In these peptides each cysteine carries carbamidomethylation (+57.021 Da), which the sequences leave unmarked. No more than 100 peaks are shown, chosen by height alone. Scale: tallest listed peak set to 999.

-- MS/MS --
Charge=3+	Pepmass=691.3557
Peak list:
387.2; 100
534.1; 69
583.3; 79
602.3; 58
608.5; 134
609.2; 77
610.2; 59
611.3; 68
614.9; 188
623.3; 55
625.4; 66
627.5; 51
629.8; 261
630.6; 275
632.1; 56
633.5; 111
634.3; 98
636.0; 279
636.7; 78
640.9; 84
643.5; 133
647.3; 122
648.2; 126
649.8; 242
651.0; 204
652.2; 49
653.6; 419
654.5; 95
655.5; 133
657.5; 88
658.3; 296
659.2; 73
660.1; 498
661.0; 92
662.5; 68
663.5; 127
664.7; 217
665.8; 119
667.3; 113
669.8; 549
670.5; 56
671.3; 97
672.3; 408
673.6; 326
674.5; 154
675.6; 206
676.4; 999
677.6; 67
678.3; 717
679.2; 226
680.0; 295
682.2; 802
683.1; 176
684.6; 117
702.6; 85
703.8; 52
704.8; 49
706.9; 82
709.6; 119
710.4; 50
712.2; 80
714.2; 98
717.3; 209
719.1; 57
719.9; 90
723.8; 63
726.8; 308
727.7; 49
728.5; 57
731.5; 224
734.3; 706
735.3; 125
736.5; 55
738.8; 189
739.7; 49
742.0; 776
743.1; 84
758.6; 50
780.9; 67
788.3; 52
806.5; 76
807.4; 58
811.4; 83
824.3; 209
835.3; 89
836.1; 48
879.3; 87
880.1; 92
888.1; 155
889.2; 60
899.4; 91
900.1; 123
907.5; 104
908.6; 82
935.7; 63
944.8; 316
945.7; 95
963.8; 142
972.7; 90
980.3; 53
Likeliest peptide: LALQYHPDKVTGTEDEKK, probability 0.99
Mods: none; Monoisotopic mass: 2071.0586 Da; Mass error: -6.4 ppm; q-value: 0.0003; Protein: Uncharacterized protein (CHLRE_07g320150v5, A8I6Y0); Species: Chlamydomonas reinhardtii; Order taken from the database: L1-A2, Q4-H6, P7-V10, T11-G12, E14-D15
Assignments: {"648.2": "y5+", "907.5": "y8+", "673.6": "y12++", "888.1": "y15++", "944.8": "y16++", "583.3": "b10++", "662.5": "b12++", "835.3": "b15++", "899.4": "b16++", "963.8": "b17++", "653.6": "y17+++ or b12-H2O++"}

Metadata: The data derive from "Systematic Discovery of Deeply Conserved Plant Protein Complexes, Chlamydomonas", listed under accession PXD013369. Taxon: Chlamydomonas reinhardtii. Experimental condition: run type: fraction series; strain: UTEX 2337 (cell wall-less); material: whole cells; extract: nuclear extract (CelLytic PN kit); method: size exclusion fractionation (BioSep-SEC-s4000), Orbitrap Fusion; fraction: 34. Digest: trypsin. Fragment tolerance: 0.5 m/z.